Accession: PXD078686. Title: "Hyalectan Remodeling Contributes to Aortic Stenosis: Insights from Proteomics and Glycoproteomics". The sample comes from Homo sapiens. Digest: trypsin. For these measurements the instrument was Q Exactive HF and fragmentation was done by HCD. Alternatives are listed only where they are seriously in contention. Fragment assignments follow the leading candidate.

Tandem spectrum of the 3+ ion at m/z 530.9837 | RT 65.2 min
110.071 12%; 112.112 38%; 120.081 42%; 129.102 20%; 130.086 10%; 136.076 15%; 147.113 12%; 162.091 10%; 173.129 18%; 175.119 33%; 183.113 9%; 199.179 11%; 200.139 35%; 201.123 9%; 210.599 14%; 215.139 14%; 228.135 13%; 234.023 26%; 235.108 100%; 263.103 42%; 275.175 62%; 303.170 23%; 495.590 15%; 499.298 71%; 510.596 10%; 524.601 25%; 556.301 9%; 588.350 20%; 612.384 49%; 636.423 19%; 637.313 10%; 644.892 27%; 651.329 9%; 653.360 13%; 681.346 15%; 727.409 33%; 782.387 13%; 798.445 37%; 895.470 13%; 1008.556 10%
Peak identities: y1-H2O at 129.102, y1-NH3 at 130.086, immonium Y at 136.076, y1 at 147.113, a1 at 162.091, y2 at 275.175, b2 at 303.170, y5 at 556.301, y11^2 at 588.350, y12^2 at 644.892, y6 at 653.360
Proposed sequence: (+26)-YLIVVRPAPPPSQK, probability 35%
Neutral mass: 1589.929 Da